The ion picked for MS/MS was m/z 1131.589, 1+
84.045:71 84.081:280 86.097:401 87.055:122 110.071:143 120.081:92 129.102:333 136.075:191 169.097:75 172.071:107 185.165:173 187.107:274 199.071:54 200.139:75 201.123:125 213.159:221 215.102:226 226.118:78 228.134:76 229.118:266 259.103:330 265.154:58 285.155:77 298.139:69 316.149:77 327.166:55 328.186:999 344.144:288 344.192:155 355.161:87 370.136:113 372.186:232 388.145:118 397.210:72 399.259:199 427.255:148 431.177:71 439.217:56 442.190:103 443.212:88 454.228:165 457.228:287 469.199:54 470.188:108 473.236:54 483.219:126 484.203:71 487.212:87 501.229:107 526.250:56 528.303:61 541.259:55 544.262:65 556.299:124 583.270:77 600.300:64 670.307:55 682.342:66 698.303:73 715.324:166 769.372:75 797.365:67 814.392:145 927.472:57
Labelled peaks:
  84.045 E-H2O immonium
  86.097 L/I immonium
  87.055 N immonium
  185.165 a2
  187.107 y2-H2O
  213.159 b2
  259.103 internal-SGN
  285.155 internal-GNI
  298.139 internal-VES-H2O
  316.149 internal-VES
  328.186 b3
  344.144 internal-DVE
  372.186 internal-SGNI
  388.145 internal-ESGN
  399.259 a4
  427.255 b4
  431.177 internal-DVES
  457.228 internal-LDVE
  528.303 a5
  556.299 b5
  682.342 b7-H2O
  797.365 b8-NH3
  814.392 b8
  927.472 b9
Proposed sequence: VLDVESGNISV (prob. 99%)
Modifications: none
Molecular formula: C48H82N12O19
Backbone bonds with an ion: 6 of 10
Species: Homo sapiens
Stretches of unproven order: V1-L2, S6-N8, S10-V11

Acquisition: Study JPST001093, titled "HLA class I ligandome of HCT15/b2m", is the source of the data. The sample was taken from Homo sapiens. Digestion protocol: none (no protease). Instrument = Q Exactive.